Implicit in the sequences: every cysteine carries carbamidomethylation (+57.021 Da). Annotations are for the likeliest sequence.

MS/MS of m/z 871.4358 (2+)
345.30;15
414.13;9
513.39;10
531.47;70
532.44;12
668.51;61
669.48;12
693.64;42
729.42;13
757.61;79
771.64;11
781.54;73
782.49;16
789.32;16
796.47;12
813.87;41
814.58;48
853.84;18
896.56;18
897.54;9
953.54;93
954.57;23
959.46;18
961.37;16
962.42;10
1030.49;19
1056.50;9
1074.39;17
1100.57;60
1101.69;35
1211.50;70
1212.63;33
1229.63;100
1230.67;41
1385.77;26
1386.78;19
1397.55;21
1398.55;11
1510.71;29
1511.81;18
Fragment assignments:
- y3, 345.30
- y4, 531.47
- y5, 668.51
- y6, 781.54
- y7, 896.56
- y8, 953.54
- y9, 1100.57
- y10, 1229.63
- y12, 1385.77
- y12^2, 693.64
- y14^2, 757.61
- y15^2, 813.87
- b5, 414.13
- b6, 513.39
- b8, 789.32
- b10, 961.37
- b11, 1074.39
- b12, 1211.50
- b13, 1397.55
- b14, 1510.71
- b11-H2O, 1056.50
- y4 13C, 532.44
- y5 13C, 669.48
- y6 13C, 782.49
- y7 13C, 897.54
- y8 13C, 954.57
- b10 13C, 962.42
- y9 13C, 1101.69
- b12 13C, 1212.63
- y10 13C, 1230.67
- y12 13C, 1386.78
- b13 13C, 1398.55
- b14 13C, 1511.81
Likeliest peptide: DLGAGVEFGDIHWLGR, confident
Mods: none
Elemental formula: C79H116N22O23
Monoisotopic mass: 1740.8584 Da
Bonds covered: 13 of 15
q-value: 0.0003
Neutral mass: 1740.857 Da

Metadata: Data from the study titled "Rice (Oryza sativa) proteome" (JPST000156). The sample under study is from Oryza sativa. The sample: material: undifferentiated cultured cells; extract: tryptic digest. Digestion was done with trypsin. The measurements were made on LTQ Orbitrap. Fragment m/z values are accurate only to about 0.5.